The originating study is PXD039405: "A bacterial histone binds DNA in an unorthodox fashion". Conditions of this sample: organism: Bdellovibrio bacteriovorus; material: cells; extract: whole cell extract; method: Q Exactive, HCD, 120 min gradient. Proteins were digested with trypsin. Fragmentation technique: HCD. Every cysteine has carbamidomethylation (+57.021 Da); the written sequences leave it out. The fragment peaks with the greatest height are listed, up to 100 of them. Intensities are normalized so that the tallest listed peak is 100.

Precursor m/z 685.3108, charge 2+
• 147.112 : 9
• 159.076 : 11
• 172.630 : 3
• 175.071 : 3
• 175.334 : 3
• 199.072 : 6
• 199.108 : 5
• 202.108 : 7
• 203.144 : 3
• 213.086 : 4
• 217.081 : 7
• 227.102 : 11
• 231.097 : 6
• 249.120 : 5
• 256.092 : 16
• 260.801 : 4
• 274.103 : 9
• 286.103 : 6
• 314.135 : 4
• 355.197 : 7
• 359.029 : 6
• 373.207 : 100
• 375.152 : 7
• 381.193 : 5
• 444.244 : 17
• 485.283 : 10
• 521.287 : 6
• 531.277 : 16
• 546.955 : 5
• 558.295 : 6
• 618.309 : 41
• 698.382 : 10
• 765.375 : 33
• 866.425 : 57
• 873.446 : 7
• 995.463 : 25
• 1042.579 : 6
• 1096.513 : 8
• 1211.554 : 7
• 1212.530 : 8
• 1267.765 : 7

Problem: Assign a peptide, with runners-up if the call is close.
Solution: ASDTETFSSAPEK
Confidence in the match: confident, 98%

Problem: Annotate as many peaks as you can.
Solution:
| m/z | ion |
|---|---|
| 147.112 | y1 |
| 159.076 | b2 |
| 175.071 | int SS |
| 199.072 | int DT-H2O |
| 199.108 | int PE-CO |
| 213.086 | int TE-H2O |
| 217.081 | int DT |
| 227.102 | int PE |
| 231.097 | int TE |
| 256.092 | b3-H2O |
| 274.103 | b3 |
| 355.197 | y3-H2O |
| 373.207 | y3 |
| 375.152 | b4 |
| 444.244 | y4 |
| 531.277 | y5 |
| 618.309 | y6 |
| 765.375 | y7 |
| 866.425 | y8 |
| 995.463 | y9 |
| 1096.513 | y10 |

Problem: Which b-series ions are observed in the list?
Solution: b2, b3 and b4.

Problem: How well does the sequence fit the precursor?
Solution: The theoretical m/z is 685.3095, which gives an error of +1.9 ppm.

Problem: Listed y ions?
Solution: y1, y3, y4, y5, y6, y7, y8, y9 and y10.

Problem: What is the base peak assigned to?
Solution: m/z 373.207 is labelled y3, which refers to the last 3 residues (PEK), charge 1+.